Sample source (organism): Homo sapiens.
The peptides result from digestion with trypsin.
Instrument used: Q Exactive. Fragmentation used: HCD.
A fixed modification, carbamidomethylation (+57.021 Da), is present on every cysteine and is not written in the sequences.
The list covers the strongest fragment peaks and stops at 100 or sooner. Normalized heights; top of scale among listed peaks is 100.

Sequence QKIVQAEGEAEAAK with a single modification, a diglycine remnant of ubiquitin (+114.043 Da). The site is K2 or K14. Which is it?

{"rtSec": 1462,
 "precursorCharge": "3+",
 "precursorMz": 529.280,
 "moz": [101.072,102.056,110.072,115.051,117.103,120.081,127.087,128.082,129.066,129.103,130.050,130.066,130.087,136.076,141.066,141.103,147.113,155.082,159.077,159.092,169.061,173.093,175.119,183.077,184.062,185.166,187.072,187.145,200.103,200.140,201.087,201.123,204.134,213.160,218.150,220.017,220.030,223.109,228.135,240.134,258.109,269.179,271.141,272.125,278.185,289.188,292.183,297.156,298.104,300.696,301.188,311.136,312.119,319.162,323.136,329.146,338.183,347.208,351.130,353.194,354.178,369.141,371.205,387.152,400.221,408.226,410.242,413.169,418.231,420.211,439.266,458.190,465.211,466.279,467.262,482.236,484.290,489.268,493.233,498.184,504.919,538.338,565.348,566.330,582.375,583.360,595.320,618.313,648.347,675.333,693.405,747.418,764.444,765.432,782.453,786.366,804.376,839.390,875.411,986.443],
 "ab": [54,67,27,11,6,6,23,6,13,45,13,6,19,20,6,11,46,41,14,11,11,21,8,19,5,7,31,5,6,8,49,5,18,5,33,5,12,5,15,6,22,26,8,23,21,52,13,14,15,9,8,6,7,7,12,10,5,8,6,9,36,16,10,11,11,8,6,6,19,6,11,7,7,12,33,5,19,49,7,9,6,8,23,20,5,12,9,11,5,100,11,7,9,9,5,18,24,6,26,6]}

The modification is assigned to K2: QK[GG]IVQAEGEAEAAK. The modification must be on K2, not on K14, to fit y3 at 289.188, y5 at 489.268 and y7 at 675.333.

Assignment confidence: 0.99
Peak labels: a1 101.072; imm E 102.056; y1-18 129.103; y1-17 130.087; y1 147.113; internal-EG-28 159.077; internal-EG-18 169.061; internal-AE-28 173.093; internal-AE-18 183.077; internal-IV-28 185.166; internal-EG 187.072; internal-QA 200.103; y2-18 200.140; internal-AE 201.087; y2-17 201.123; internal-IV 213.160; y2 218.150; internal-VQ 228.135; internal-AEG 258.109; internal-AEA 272.125; y3 289.188; b4^2 292.183; internal-QAE-18 311.136; internal-QAE 329.146; b5-18^2 347.208; b2-18 353.194; b2-17 354.178; b2 371.205; internal-AEGE 387.152; y4-18 400.221; y4 418.231; b3-18 466.279; b3-17 467.262; b3 484.290; y5 489.268; y10-18^2 493.233; b4-18 565.348; b4-17 566.330; b4 583.360; y6 618.313; y7 675.333; b5-18 693.405; b6-18 764.444; b6-17 765.432; b6 782.453; y8-18 786.366; y8 804.376; y9 875.411; y10-17 986.443